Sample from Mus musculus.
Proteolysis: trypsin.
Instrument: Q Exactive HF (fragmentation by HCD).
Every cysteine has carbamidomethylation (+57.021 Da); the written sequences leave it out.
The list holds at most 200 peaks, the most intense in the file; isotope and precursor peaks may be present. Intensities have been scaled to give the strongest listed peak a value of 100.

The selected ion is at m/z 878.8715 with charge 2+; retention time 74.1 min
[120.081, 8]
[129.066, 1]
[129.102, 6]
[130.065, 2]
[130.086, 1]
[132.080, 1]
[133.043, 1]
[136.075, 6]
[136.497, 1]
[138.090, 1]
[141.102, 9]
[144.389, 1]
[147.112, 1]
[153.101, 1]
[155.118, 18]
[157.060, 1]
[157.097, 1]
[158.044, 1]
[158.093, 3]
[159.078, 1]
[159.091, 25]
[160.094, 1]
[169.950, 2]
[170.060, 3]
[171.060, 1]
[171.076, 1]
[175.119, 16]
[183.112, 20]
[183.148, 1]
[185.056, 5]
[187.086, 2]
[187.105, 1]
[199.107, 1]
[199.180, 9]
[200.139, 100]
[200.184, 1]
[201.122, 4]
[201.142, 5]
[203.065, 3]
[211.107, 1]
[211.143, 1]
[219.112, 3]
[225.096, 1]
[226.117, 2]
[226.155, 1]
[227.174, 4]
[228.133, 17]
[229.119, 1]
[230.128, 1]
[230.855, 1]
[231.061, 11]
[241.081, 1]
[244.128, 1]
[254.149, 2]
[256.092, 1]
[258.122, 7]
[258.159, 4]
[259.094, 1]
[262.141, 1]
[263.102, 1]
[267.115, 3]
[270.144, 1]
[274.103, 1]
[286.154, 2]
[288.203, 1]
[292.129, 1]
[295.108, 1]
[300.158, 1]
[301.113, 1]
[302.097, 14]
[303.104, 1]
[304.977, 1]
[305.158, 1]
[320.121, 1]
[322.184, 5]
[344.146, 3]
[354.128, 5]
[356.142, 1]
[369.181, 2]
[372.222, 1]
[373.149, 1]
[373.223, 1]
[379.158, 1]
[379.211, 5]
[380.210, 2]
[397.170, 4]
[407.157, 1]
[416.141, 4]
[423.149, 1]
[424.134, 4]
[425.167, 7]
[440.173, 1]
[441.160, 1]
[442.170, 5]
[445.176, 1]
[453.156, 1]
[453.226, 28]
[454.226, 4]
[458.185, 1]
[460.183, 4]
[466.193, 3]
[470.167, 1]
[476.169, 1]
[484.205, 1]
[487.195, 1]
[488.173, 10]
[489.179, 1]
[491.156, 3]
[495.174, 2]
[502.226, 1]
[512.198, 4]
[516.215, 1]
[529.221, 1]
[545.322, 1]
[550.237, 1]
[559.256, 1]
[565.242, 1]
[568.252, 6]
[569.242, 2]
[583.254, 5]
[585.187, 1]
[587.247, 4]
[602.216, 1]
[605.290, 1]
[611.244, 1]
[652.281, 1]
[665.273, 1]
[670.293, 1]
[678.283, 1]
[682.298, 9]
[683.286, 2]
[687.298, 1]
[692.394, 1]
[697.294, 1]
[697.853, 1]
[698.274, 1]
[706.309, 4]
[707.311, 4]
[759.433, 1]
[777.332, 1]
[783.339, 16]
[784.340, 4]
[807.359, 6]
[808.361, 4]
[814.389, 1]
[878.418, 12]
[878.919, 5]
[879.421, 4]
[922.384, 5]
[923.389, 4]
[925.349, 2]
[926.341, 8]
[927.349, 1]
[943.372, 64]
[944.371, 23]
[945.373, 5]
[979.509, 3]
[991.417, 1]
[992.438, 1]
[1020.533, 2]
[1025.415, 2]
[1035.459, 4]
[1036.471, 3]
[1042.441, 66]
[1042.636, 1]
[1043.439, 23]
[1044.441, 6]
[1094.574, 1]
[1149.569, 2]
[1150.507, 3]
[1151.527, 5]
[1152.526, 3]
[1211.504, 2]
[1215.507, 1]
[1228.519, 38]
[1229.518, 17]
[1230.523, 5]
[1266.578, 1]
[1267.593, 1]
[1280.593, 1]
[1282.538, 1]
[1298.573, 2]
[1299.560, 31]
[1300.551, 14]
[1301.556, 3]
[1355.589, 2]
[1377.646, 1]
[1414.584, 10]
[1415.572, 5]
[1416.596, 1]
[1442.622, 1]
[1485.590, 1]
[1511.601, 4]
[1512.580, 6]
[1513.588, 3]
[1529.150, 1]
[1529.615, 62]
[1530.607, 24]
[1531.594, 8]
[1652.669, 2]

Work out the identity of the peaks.
120.081 → F immonium
133.043 → C(cam) immonium
158.093 → y1-NH3
159.091 → W immonium
160.094 → W immonium isotope
175.119 → y1
200.139 → a2
201.122 → int. IN[Deamidated]-CO
201.142 → a2 isotope
203.065 → int. N[Deamidated]D-CO
211.107 → b2-NH3
228.133 → b2
229.119 → int. IN[Deamidated]
230.128 → int. AW-CO
231.061 → int. N[Deamidated]D
258.122 → int. AW
258.159 → int. WV-CO
286.154 → int. WV
302.097 → int. N[Deamidated]DA
303.104 → int. N[Deamidated]DA isotope
305.158 → y2-NH3
322.184 → y2
344.146 → int. IN[Deamidated]D
373.149 → int. DAW
440.173 → b4-H2O
441.160 → b4-NH3
453.226 → y3
454.226 → y3 isotope
458.185 → b4
488.173 → int. N[Deamidated]DAW
489.179 → int. N[Deamidated]DAW isotope
491.156 → int. CTND
512.198 → b5-NH3
529.221 → b5
550.237 → y4-H2O
568.252 → y4
665.273 → y5-NH3
682.298 → y5
697.294 → b6-H2O
698.274 → b6-NH3
783.339 → y6
784.340 → y6 isotope
926.341 → y7-NH3
927.349 → y7-NH3 isotope
943.372 → y7
944.371 → y7 isotope
945.373 → y7 2nd isotope
1025.415 → y8-NH3
1042.441 → y8
1043.439 → y8 isotope
1044.441 → y8 2nd isotope
1211.504 → y9-NH3
1228.519 → y9
1229.518 → y9 isotope
1230.523 → y9 2nd isotope
1282.538 → y10-NH3
1299.560 → y10
1414.584 → y11
1511.601 → y12-H2O
1512.580 → y12-NH3
1513.588 → y12-NH3 isotope
1529.615 → y12
1530.607 → y12 isotope

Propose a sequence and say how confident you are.
NIN[Deamidated]DAWVCTNDMFR
Certainty: 99%

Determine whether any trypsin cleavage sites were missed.
It has none.